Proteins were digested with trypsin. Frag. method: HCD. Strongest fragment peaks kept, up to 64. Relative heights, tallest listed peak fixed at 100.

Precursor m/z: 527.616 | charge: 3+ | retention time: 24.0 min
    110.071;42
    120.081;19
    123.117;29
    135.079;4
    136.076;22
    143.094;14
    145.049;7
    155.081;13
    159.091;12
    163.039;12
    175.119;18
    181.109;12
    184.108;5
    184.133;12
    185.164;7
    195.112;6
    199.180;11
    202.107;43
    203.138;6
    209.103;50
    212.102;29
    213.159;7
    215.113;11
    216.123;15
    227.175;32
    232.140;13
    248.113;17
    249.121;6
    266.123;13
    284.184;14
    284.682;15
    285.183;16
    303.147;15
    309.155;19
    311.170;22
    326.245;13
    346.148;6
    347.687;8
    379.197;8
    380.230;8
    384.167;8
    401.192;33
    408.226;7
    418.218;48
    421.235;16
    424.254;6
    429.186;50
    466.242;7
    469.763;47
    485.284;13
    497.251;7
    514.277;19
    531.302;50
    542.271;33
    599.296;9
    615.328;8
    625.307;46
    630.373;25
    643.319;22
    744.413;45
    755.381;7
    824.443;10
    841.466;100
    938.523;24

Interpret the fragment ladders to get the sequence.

Neutral precursor mass: 1579.826 Da, from m/z 527.616 at charge 3+.

Reading from the C-terminal end, the y series starts at water plus a proton (19.018):
y1 175.119: +156.101 = R
y2 232.140: +57.021 = G
y3 418.218: +186.078 = W
y4 531.302: +113.084 = L/I
y5 630.373: +99.071 = V
y6 744.413: +114.040 = N
y7 841.466: +97.053 = P
y8 938.523: +97.057 = P
Gap between the last y ion and the whole peptide (MH+): 642.31 = a stretch of undetermined residues

For the b series, read from the N-terminus and start from a proton (1.007):
b2 209.103: +208.096 = a gap that could be A + H
b3 266.123: +57.020 = G
b4 429.186: +163.063 = Y
b5 542.271: +113.085 = L/I
b6 643.319: +101.048 = T

Together the steps give (208.096 Da)GYLTPPNVLWGR, with each open stretch written as its mass. L is written for L/I.

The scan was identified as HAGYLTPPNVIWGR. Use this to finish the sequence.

208.096: HA, 208.096 by calculation
Whole peptide: calculated 1579.826 Da, measured 1579.826.

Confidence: confident, 99%
Ions assigned: 841.466 -> y7 | 531.302 -> y4 | 209.103 -> b2 | 429.186 -> b4 | 418.218 -> y3 | 469.763 -> y8^2 | 625.307 -> b6-H2O | 744.413 -> y6 | 110.071 -> imm. H | 401.192 -> y3-NH3 | 542.271 -> b5 | 212.102 -> internal-PN | 630.373 -> y5 | 938.523 -> y8 | 311.170 -> internal-PNV | 643.319 -> b6 | 136.076 -> imm. Y | 514.277 -> y4-NH3 | 309.155 -> internal-PPN | 175.119 -> y1 | 248.113 -> b3-H2O | 421.235 -> y7^2 | 232.140 -> y2 | 266.123 -> b3 | 159.091 -> imm. W | 181.109 -> a2 | 215.113 -> y2-NH3 | 824.443 -> y7-NH3 | 615.328 -> a6 | 408.226 -> internal-PPNV | 213.159 -> internal-VI | 185.164 -> internal-VI-CO | 424.254 -> internal-PNVI | 195.112 -> internal-PP | 184.108 -> internal-PN-CO